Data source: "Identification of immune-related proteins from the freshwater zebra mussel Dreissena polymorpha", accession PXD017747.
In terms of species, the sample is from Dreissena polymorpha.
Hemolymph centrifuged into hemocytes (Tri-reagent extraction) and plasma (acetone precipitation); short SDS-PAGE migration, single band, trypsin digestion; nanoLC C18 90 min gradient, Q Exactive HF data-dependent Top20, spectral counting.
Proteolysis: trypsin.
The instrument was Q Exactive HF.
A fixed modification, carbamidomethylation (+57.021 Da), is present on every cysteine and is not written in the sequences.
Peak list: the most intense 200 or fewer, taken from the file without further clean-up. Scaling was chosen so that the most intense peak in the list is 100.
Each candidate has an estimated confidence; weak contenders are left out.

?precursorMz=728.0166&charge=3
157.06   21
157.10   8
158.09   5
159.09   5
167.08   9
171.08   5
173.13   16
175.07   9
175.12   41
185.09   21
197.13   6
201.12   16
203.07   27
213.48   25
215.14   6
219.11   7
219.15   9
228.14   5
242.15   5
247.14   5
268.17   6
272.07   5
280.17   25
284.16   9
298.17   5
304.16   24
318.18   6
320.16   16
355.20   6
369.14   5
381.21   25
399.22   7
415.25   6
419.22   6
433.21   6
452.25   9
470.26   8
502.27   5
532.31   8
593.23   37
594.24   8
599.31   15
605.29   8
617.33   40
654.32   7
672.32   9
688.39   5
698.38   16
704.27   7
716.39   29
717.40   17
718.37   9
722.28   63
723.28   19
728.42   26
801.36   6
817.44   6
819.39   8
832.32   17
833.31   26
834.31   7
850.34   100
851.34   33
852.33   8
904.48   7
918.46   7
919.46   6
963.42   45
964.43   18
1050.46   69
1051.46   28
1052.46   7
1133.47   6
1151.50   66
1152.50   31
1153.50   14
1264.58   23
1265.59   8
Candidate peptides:
  SDPSLTAFVLTSLQECEER - almost certain
Modified residues: only the fixed ones
Calculated monoisotopic mass: 2181.0260 Da
Error: +0.9 ppm
Cleavages seen: 13 of 18
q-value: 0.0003
Organism: Dreissena polymorpha
Peaks accounted for: 157.10 (int. PS-CO); 158.09 (y1-NH3); 167.08 (int. PS-H2O); 173.13 (int. SL-CO); 175.07 (a2); 175.12 (y1); 185.09 (int. PS); 197.13 (int. LT-H2O); 201.12 (int. SL); 203.07 (b2); 215.14 (int. LT); 219.11 (int. AF); 219.15 (int. FV-CO); 242.15 (int. LQ); 247.14 (int. FV); 280.17 (int. PSL-H2O); 298.17 (int. PSL); 304.16 (y2); 318.18 (int. AFV); 320.16 (int. TAF); 369.14 (b4-H2O); 399.22 (int. PSLT); 433.21 (y3); 470.26 (int. PSLTA); 593.23 (y4); 594.24 (y4 iso1); 617.33 (int. PSLTAF); 672.32 (b7); 704.27 (y5-H2O); 722.28 (y5); 723.28 (y5 iso1); 819.39 (b8); 832.32 (y6-H2O); 833.31 (y6-NH3); 834.31 (y6-NH3 iso1); 850.34 (y6); 851.34 (y6 iso1); 852.33 (y6 iso2); 918.46 (b9); 919.46 (b9 iso1); 963.42 (y7); 964.43 (y7 iso1); 1050.46 (y8); 1051.46 (y8 iso1); 1052.46 (y8 iso2); 1151.50 (y9); 1152.50 (y9 iso1); 1153.50 (y9 iso2); 1264.58 (y10); 1265.59 (y10 iso1)